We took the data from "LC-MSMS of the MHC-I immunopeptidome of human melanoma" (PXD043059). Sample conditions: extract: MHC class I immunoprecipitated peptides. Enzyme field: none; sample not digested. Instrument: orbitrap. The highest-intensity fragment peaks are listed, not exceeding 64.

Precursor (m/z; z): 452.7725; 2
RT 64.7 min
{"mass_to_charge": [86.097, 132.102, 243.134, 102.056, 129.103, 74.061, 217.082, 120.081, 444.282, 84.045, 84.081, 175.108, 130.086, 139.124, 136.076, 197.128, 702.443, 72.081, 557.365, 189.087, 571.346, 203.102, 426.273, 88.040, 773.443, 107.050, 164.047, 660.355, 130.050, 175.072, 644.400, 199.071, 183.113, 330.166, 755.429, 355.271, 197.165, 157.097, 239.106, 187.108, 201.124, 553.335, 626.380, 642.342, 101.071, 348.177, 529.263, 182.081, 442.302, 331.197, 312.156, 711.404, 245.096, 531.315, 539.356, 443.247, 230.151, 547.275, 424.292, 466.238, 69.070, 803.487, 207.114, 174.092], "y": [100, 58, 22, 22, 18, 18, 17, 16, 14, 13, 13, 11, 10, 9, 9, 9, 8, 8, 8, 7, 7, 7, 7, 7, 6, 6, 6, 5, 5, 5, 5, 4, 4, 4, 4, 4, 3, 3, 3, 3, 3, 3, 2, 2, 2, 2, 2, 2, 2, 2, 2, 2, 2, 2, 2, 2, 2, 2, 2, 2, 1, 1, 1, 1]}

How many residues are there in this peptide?
8 residues in total.

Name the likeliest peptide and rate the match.
TTKLISEL
Estimated confidence: near certain
Not ruled out: -

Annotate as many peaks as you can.
86.10 immonium L/I | 132.10 y1 | 243.13 y2-H2O | 102.06 immonium E | 74.06 a1 | 217.08 internal SE | 444.28 b4 | 84.05 immonium E-H2O | 84.08 immonium K-NH3 | 175.11 a2 | 702.44 y6 | 557.37 b5 | 189.09 internal SE-CO | 203.10 b2 | 426.27 b4-H2O | 773.44 b7 | 644.40 b6 | 199.07 internal SE-H2O | 183.11 internal IS-H2O | 330.17 y3-H2O | 755.43 b7-H2O | 355.27 internal KLI | 201.12 internal IS | 348.18 y3 | 442.30 internal KLIS | 331.20 b3 | 539.36 b5-H2O | 443.25 y4-H2O | 230.15 internal TK | 803.49 y7